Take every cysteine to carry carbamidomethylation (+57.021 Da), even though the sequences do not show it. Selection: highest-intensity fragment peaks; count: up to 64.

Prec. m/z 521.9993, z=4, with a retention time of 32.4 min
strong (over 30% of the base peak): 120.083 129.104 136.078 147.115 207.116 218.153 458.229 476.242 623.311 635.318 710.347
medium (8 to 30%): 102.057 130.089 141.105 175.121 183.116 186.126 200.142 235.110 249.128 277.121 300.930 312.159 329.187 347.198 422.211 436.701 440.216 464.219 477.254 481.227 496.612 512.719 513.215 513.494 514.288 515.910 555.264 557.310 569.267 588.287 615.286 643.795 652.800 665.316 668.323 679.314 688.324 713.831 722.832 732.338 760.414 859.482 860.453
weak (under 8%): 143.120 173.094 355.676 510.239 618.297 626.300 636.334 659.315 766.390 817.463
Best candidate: EAKEEYPREDGASFEEAK - high, 99%
Precursor mass error: +16.6 ppm; Backbone bonds with an ion: 10 of 17; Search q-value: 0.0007; Protein: ATP-dependent zinc metalloprotease FtsH (ftsH, A0AAW9K6C1); Position in protein: 640-657; Neutral mass: 2083.968 Da; Order not shown by the fragments: E1-K3, E5-Y6, P7-G11
Fragment matches: a1 102.057 | imm F 120.083 | y1-H2O 129.104 | y1-NH3 130.089 | imm Y 136.078 | y1 147.115 | a2 173.094 | y2-H2O 200.142 | SF-CO internal 207.116 | y2 218.153 | SF internal 235.110 | FE-CO internal 249.128 | FE internal 277.121 | y5^2 312.159 | b3 329.187 | y3 347.198 | y6^2 355.676 | b4-H2O 440.216 | b4 458.229 | y4 476.242 | PREDG internal 555.264 | b5-H2O 569.267 | b10-H2O^2 615.286 | y5 623.311 | PREDGA internal 626.300 | b11-H2O^2 643.795 | b11^2 652.800 | y12-H2O^2 659.315 | y12^2 668.323 | b12-H2O^2 679.314 | b12^2 688.324 | y6 710.347 | b13-H2O^2 722.832 | b6-H2O 732.338

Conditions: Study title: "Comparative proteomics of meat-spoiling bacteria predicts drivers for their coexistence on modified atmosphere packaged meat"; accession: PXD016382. Experimental condition: material: bacterial cells; medium: meat simulation medium; time: exponential growth phase. Digestion enzyme: trypsin. Fragmentation was carried out by HCD, with Q Exactive HF-X as the instrument.